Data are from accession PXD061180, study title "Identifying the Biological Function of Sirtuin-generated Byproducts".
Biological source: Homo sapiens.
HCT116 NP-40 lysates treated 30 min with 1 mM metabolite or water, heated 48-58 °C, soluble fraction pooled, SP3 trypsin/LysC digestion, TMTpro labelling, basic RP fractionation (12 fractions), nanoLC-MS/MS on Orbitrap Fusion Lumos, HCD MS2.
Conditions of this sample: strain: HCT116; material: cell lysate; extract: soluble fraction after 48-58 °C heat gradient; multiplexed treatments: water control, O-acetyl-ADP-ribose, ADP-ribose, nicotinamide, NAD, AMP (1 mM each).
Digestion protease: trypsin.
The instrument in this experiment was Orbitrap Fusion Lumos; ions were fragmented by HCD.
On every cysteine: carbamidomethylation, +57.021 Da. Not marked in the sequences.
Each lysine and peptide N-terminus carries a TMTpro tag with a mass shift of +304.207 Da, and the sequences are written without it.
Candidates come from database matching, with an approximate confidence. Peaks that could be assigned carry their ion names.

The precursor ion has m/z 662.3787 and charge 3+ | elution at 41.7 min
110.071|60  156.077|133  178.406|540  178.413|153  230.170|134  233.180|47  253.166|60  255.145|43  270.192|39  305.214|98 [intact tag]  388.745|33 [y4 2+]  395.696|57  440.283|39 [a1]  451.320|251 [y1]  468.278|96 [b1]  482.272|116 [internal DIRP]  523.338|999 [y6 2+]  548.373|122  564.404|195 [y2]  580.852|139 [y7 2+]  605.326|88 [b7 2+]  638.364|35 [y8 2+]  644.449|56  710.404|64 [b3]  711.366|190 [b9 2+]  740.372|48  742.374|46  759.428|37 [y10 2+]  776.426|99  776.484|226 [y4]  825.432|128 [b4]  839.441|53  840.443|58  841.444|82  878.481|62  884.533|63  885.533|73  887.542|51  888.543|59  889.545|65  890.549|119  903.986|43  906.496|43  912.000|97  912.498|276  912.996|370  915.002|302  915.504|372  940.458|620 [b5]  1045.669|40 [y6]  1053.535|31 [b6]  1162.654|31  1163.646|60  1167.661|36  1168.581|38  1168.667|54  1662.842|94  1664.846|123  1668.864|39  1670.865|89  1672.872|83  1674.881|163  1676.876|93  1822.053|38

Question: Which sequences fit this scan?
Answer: YLEDDIRPDIK (almost certain, 99%)

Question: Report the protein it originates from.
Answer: Stearoyl-CoA desaturase (SCD, O00767), residues 41 to 51.

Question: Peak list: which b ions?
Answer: b1, b3, b4, b5, b6, b7 and b9.

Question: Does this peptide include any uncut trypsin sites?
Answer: No missed cleavages.

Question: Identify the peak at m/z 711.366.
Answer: The ion b9 2+ accounts for m/z 711.366: the first 9 residues (YLEDDIRPD), charge 2+.